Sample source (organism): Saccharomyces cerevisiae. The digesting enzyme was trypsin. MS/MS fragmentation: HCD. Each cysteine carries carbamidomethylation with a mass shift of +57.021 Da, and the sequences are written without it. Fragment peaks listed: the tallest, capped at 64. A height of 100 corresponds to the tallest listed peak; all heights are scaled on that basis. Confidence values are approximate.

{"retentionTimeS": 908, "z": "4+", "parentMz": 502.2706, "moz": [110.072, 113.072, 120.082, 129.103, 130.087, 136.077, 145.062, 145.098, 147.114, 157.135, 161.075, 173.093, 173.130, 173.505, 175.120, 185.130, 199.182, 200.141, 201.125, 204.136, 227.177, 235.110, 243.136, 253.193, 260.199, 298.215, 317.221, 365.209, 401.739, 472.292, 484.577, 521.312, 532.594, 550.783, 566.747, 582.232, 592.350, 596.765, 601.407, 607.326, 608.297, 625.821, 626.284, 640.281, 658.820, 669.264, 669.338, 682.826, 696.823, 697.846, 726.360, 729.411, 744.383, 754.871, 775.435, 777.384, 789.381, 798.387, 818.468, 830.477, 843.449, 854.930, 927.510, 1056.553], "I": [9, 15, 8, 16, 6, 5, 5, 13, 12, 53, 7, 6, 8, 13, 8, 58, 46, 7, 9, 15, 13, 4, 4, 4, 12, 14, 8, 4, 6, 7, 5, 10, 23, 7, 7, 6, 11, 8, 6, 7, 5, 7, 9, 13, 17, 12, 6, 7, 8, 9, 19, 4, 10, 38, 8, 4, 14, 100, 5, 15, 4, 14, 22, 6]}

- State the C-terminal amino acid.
  Lysine (K)

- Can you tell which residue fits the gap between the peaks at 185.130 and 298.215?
  The peaks are 113.085 apart, matching leucine or isoleucine (L/I) with residue mass 113.084.

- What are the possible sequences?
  {"IALISGGGSGHEPTHAGFIGK": 0.99}

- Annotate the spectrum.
  immonium H (110.072); immonium F (120.082); y1-H2O (129.103); y1-NH3 (130.087); int(SG) (145.062); y1 (147.114); a2 (157.135); int(IS-CO) (173.130); b2 (185.130); int(LI-CO) (199.182); int(IS) (201.125); y2 (204.136); int(LI) (227.177); b3 (298.215); y3 (317.221); y7 2+ (365.209); y15 3+ (484.577); y5 (521.312); y17 3+ (532.594); y6 (592.350); y12 2+ (625.821); y13 2+ (669.338); y14 2+ (697.846); y15 2+ (726.360); y7 (729.411); y16 2+ (754.871); y17-H2O 2+ (789.381); y17 2+ (798.387); y18 2+ (854.930); y9 (927.510); y10 (1056.553)

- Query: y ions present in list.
  y1, y2, y3, y5, y6, y7, y9, y10, y12, y13, y14, y15, y16, y17 and y18.

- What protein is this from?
  Dihydroxyacetone kinase 1 (DAK1, P54838), residues 44 to 64.

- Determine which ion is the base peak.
  Ion y17 2+ is the peak at m/z 798.387: the last 17 residues (SGGGSGHEPTHAGFIGK), charge 2+.